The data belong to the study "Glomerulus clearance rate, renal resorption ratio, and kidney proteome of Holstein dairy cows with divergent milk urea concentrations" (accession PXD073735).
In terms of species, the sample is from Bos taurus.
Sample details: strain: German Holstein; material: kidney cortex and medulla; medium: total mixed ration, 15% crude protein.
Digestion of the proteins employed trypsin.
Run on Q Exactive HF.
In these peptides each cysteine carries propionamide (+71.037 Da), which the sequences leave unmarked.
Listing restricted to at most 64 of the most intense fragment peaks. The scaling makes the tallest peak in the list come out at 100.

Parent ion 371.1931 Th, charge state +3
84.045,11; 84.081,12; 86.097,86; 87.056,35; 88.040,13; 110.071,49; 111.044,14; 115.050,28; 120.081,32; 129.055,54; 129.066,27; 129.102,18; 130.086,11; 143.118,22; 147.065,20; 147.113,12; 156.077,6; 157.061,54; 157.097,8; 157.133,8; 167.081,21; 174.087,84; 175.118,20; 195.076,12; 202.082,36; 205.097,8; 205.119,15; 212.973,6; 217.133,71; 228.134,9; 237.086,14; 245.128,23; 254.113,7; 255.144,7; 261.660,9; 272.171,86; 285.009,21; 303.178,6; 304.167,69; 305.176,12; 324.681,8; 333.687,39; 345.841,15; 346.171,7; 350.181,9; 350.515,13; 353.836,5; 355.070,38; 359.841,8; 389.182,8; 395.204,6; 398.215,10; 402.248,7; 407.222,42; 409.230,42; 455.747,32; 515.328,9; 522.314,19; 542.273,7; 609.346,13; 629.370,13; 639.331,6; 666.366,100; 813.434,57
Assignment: NSPFGSIHPR
Confidence: 99%
Next best: n/a
Mods: none; Chemical formula: C49H74N16O14; Calculated mass: 1110.5570 Da; Share of listed intensity explained: 65%; Bond coverage: 8 of 9; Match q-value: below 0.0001; Species: Bos taurus; Order not shown by the fragments: N1-S2
Peak identities:
84.045,11 = unknown; 84.081,12 = unknown; 86.097,86 = imm(L/I); 87.056,35 = a1; 88.040,13 = unknown; 110.071,49 = imm(H); 111.044,14 = unknown; 115.050,28 = unknown; 120.081,32 = imm(F); 129.055,54 = unknown; 129.066,27 = unknown; 129.102,18 = unknown; 130.086,11 = unknown; 143.118,22 = unknown; 147.065,20 = unknown; 147.113,12 = unknown; 156.077,6 = unknown; 157.061,54 = unknown; 157.097,8 = unknown; 157.133,8 = unknown; 167.081,21 = unknown; 174.087,84 = a2; 175.118,20 = y1; 195.076,12 = unknown; 202.082,36 = b2; 205.097,8 = FG internal; 205.119,15 = y3²⁺; 212.973,6 = unknown; 217.133,71 = PF-CO internal; 228.134,9 = unknown; 237.086,14 = unknown; 245.128,23 = PF internal; 254.113,7 = unknown; 255.144,7 = y2-NH3; 261.660,9 = y4²⁺; 272.171,86 = y2; 285.009,21 = unknown; 303.178,6 = unknown; 304.167,69 = y8³⁺; 305.176,12 = y5²⁺; 324.681,8 = y6-H2O²⁺; 333.687,39 = y6²⁺; 345.841,15 = unknown; 346.171,7 = unknown; 350.181,9 = unknown; 350.515,13 = unknown; 353.836,5 = unknown; 355.070,38 = unknown; 359.841,8 = unknown; 389.182,8 = SPFG internal; 395.204,6 = GSIH internal; 398.215,10 = y7-H2O²⁺; 402.248,7 = unknown; 407.222,42 = y7²⁺; 409.230,42 = y3; 455.747,32 = y8²⁺; 515.328,9 = unknown; 522.314,19 = y4; 542.273,7 = unknown; 609.346,13 = y5; 629.370,13 = unknown; 639.331,6 = unknown; 666.366,100 = y6; 813.434,57 = y7